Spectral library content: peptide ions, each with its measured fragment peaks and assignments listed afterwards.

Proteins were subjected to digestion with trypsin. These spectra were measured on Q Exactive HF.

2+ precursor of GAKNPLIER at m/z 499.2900
120.080  7
127.086  6
129.066  3 <b2>
129.102  100
130.065  3
130.087  8
136.075  11
141.066  6
143.081  4
147.112  8
155.081  6
156.077  5
158.093  3 <y1-NH3>
159.076  4
159.112  6
169.132  3
171.113  3
173.129  4
175.119  24 <y1>
183.149  6
187.071  5
197.128  4
198.124  4
199.107  3
200.139  4
201.123  4
208.108  7
209.092  4
209.128  3
211.144  9
212.103  5
215.138  4
218.150  6
221.103  5
224.102  3
226.118  11 <b5-NH3^2>
227.101  4
235.118  3
238.165  3
240.133  3 <b3-NH3>
243.140  3
244.130  4
249.098  3
253.094  4
263.139  3
271.141  3
275.207  5
284.125  3
287.137  3 <y2-NH3>
304.162  3 <y2>
312.156  5
325.186  4 <int. NPL>
354.179  6 <b4-NH3>
361.198  3
371.203  8 <b4>
417.245  4 <y3>
440.249  5
530.327  4 <y4>
586.352  10
610.354  4 <y5-NH3>
627.382  70 <y5>
724.394  5 <y6-NH3>
741.425  29 <y6>
756.457  6
How sure: probable, 90%

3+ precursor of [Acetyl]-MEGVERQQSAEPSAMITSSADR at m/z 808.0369
120.081  20
129.102  78 <int. GV-CO>
136.076  30
146.064  31 <a1>
147.113  19
157.096  18 <int. GV>
159.077  22 <int. SA>
159.557  15
167.081  38 <int. PS-H2O>
169.132  20
174.058  47 <b1>
175.119  82 <y1>
185.092  28 <int. PS>
187.070  24 <int. EG>
187.109  17
201.086  16 <int. AE>
201.124  18
215.140  26 <int. IT>
218.739  16
221.102  17
226.118  19
238.118  37 <int. PSA-H2O>
240.134  24
244.126  16
256.129  54 <int. PSA>
275.208  17
279.232  14
302.844  34
303.099  46 <b2>
360.122  62 <b3>
387.166  28 <int. PSAM>
535.245  27 <y5>
636.292  100 <y6>
650.923  15
749.374  65 <y7>
829.396  18
880.413  57 <y8>
925.861  18
951.453  22 <y9>
952.461  26 <y9 M+1>
1038.486  24 <y10>
1135.537  90 <y11>
1137.551  28
1158.517  33 <b10>
1259.562  26 <a11>
1287.567  61 <b11>
1288.549  45
How sure: confident, 99%

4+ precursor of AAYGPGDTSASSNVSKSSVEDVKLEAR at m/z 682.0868
120.081  13
127.087  14 <int. GP-CO>
129.102  66
130.087  4
136.076  100 <Imm-Y>
143.082  8 <b2>
147.112  5
155.081  20 <int. GP>
156.076  4
159.092  6
159.113  14 <int. VS-CO>
171.076  5 <int. TS-H2O>
173.092  4
175.119  12 <y1>
183.113  4
186.124  6
187.107  8 <int. VS>
189.087  4 <int. TS>
198.125  4 <int. SK-H2O>
199.107  3
201.123  7
207.112  5
212.103  8 <int. GPG>
215.139  10
216.135  7 <int. SK>
216.298  6
221.092  7 <int. YG>
226.119  7
244.130  7
246.156  19 <y2>
261.124  4
268.166  4
270.108  19 <int. PGD>
292.130  5 <int. AYG>
302.833  5
306.145  4 <b3>
308.691  5 <y5^2>
316.149  5 <int. SVE>
320.124  5
327.129  10 <int. GPGD>
353.145  3
358.227  5 <y6^2>
363.166  5 <b4>
375.197  9 <y3>
488.282  25 <y4>
489.279  6
586.331  4
616.380  13 <y5>
616.832  4 <y11^2>
664.327  6 <y26^4>
715.447  10 <y6>
724.392  9 <y13^2>
817.346  4
830.477  11 <y7>
831.469  4
874.454  4 <y16^2>
917.988  5 <y17^2>
959.513  12 <y8>
997.502  4
1058.573  4 <y9>
1145.605  7 <y10>
1232.647  14 <y11>
1233.666  10
1447.759  5 <y13>
How sure: confident, 99%

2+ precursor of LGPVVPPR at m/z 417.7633
120.081  36
127.087  14
129.102  100
130.065  16
130.086  16
132.081  4
136.076  29
139.087  5
141.102  3
144.081  3
147.113  14
155.082  13
155.118  4
156.077  12
159.079  4
159.091  18
159.113  31
169.134  47
170.060  8
171.113  4 <b2>
171.149  5
173.129  13
175.119  35 <y1>
186.125  4
187.109  4
197.128  30
197.165  5
198.125  4
201.124  12
204.136  3
212.103  4
212.140  6
215.139  4
216.134  7
217.082  6
218.652  5
225.161  4
226.155  11
230.150  9
231.124  3
235.119  4
238.115  3
240.134  4
248.160  5
254.152  12 <int. GPV>
255.147  7 <y2-NH3>
268.166  4 <b3>
272.172  9 <y2>
283.140  3
288.204  5
289.109  15
294.147  5
302.831  8
325.225  6
339.242  5
352.198  13 <y3-NH3>
353.196  6
369.225  51 <y3>
468.293  55 <y4>
530.275  6
567.361  26 <y5>
594.269  4
664.416  7 <y6>
721.436  8 <y7>
How sure: confident, 99%

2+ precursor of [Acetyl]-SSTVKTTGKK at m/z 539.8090
129.102  100 <y1-H2O>
130.049  10 <b1>
130.086  31 <y1-NH3>
141.588  8
143.081  10
147.113  36 <y1>
152.057  9
175.119  13
178.818  7
186.123  14 <int. GK>
199.071  13 <b2-H2O>
218.627  8
228.171  7 <int. VK>
248.570  7
254.112  10
282.108  27
300.120  37 <b3-H2O>
318.129  16 <b3>
399.187  24 <b4-H2O>
433.276  11 <y4>
516.315  18 <y5-H2O>
534.323  26 <y5>
662.419  28 <y6>
716.425  10
761.489  14 <y7>
How sure: confident, 99%

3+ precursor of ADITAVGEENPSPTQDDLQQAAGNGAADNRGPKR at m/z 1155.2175
145.097  9 <int. TA-CO>
155.081  11 <int. GP>
171.113  8 <int. AV>
173.092  24 <int. TA>
175.119  76 <y1>
187.071  18 <b2>
197.128  18 <int. IT-H2O>
201.123  11
213.087  10
215.139  15 <int. IT>
258.107  12 <int. AAD>
268.165  18
272.160  21 <a3>
286.139  18 <int. VGE>
300.155  27 <b3>
312.155  23 <int. DIT-H2O>
326.172  8
330.166  12 <int. DIT>
341.145  57 <int. ENP>
357.176  14 <int. DLQ>
359.156  34
364.219  20 <y6^2>
365.182  9
383.192  67 <b4-H2O>
401.202  45 <b4>
409.208  15
426.235  18
427.224  10
440.212  16
442.194  9 <int. PTQD>
444.246  22 <a5>
454.229  73 <b5-H2O>
457.289  23 <y4>
458.224  34
472.240  57 <b5>
500.272  9
543.313  10
553.308  17
557.217  10 <int. PTQDD>
571.316  30
606.812  10 <y12^2>
626.276  9 <int. PSPTQD>
642.330  10 <y13^2>
677.850  10 <y14^2>
710.410  18 <y6-NH3>
727.432  100 <y6>
741.305  8
862.448  42 <y17^2>
919.962  39 <y18^2>
977.471  10 <y19^2>
1140.558  26 <y22^2>
1141.542  11
1184.069  8 <y23^2>
1224.098  21 <y24-NH3^2>
1232.605  57 <y24^2>
1289.626  20 <y25^2>
1345.640  9 <y26-NH3^2>
1354.145  13 <y26^2>
1418.647  9 <y27^2>
1438.654  21 <y28-NH3^2>
1447.166  47 <y28^2>
1488.681  9
1496.699  16 <y29^2>
1723.880  10 <y17>
How sure: confident, 99%